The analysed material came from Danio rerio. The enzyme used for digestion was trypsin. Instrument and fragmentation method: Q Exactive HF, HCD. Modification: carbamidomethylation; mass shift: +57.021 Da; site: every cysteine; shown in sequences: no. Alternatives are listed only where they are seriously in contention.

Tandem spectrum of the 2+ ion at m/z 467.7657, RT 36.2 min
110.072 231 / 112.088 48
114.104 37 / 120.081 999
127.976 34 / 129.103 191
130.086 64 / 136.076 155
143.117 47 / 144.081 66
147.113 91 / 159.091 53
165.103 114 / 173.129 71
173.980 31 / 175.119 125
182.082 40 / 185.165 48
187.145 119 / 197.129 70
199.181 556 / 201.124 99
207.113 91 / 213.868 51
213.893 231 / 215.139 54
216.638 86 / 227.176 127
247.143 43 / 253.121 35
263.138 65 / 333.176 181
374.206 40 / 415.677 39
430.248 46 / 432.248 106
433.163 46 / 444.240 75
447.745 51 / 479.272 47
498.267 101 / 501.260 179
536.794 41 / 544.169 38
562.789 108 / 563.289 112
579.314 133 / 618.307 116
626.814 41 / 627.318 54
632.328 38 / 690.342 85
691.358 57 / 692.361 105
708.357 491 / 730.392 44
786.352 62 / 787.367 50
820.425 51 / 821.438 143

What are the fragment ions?
imm. F 120.081
a_2+ 199.181
y_6+ 708.357
y_1-H2O+ 129.103
y_3+ 333.176
y_7+ 821.438
y_5+ 579.314
b_2+ 227.176
y_4+ 432.248
y_1+ 147.113
y_6-H2O+ 690.342
y_1-NH3+ 130.086
int(FV) 247.143

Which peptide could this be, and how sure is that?
LIEFVGEK (confidence 0.99)

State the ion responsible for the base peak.
That's imm. F at m/z 120.081, in other words the immonium ion of phenylalanine.

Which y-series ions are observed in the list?
y1, y3, y4, y5, y6 and y7.